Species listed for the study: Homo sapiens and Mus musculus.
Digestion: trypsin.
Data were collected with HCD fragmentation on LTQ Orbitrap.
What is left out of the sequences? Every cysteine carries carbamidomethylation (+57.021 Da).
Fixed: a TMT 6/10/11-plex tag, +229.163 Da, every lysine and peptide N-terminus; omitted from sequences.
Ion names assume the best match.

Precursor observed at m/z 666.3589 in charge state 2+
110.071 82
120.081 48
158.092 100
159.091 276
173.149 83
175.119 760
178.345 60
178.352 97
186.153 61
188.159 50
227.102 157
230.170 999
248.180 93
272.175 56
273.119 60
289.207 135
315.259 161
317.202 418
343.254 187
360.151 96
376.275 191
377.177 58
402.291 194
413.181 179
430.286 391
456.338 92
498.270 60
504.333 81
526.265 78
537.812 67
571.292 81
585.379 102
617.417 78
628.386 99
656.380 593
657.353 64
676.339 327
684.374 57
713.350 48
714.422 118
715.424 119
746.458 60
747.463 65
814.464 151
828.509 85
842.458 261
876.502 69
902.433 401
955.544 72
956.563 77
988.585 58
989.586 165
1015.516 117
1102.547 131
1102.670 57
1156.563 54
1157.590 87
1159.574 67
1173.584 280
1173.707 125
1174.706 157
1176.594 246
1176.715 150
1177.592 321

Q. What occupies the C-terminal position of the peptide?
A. R, arginine.

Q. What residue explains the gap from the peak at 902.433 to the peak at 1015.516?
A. A difference of 113.083 is observed; it matches leucine or isoleucine (L/I), residue mass 113.084.

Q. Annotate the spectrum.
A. y1-NH3 = 158.092 | imm. W = 159.091 | y1 = 175.119 | int(PE) = 227.102 | intact tag = 230.170 | y2-NH3 = 273.119 | a1 = 289.207 | b1 = 317.202 | y3-NH3 = 360.151 | y3 = 377.177 | a2 = 402.291 | int(PEW) = 413.181 | b2 = 430.286 | int(LPEW) = 526.265 | a4 = 628.386 | b4 = 656.380 | p-H2O^2 = 657.353 | y5 = 676.339 | a5 = 814.464 | b5 = 842.458 | y7 = 902.433 | b6 = 955.544 | y8 = 1015.516

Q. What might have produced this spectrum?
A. {"SLPEWLSDR": "99%"}

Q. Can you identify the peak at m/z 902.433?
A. That peak, m/z 902.433, is y7: the last 7 residues (PEWLSDR), charge 1+.

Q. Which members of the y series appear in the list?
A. y1, y3, y5, y7 and y8.

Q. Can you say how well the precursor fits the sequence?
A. Compared with the calculated m/z (666.3615), the error amounts to -3.9 ppm.

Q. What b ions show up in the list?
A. b1, b2, b4, b5 and b6.